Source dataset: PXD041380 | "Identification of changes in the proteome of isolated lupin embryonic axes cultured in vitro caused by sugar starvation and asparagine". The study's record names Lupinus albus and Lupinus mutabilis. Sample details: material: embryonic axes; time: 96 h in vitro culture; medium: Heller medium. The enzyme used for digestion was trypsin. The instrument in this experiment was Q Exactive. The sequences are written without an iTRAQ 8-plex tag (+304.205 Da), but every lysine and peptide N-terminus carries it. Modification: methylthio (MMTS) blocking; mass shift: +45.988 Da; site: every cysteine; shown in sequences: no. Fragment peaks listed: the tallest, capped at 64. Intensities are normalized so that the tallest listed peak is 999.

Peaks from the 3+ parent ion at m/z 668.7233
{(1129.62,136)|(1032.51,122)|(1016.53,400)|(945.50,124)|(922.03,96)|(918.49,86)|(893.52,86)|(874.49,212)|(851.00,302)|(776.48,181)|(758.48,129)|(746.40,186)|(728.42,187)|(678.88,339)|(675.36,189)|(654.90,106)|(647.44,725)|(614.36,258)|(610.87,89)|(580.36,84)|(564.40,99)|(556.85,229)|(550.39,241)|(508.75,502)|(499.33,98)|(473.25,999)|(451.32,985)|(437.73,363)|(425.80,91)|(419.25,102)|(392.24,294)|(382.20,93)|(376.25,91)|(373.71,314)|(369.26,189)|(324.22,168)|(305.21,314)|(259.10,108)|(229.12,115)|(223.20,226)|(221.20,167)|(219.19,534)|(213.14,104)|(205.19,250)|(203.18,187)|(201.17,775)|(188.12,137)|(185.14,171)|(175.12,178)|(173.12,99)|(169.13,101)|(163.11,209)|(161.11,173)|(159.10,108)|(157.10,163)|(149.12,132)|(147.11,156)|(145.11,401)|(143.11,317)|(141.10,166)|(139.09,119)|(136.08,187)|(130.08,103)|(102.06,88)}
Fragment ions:
imm. E 102.06
tag ion 305.21
y3(2+) 324.22
b1 392.24
y1 451.32
y2 550.39
y8-H2O(2+) 556.85
y3 647.44
b4 675.36
b5 746.40
y4-H2O 758.48
y4 776.48
b7 945.50
b8 1016.53
b9 1129.62
Candidate peptides:
  SPEGAQAALVEPVK (confidence 99%)
Elemental formula: C75[13C]14H150N22[15N]2O27
Theoretical neutral mass: 2003.1513 Da
Precursor neutral mass: 2003.148 Da
Order not fixed by the main ion series: P2-G4, Q6-A7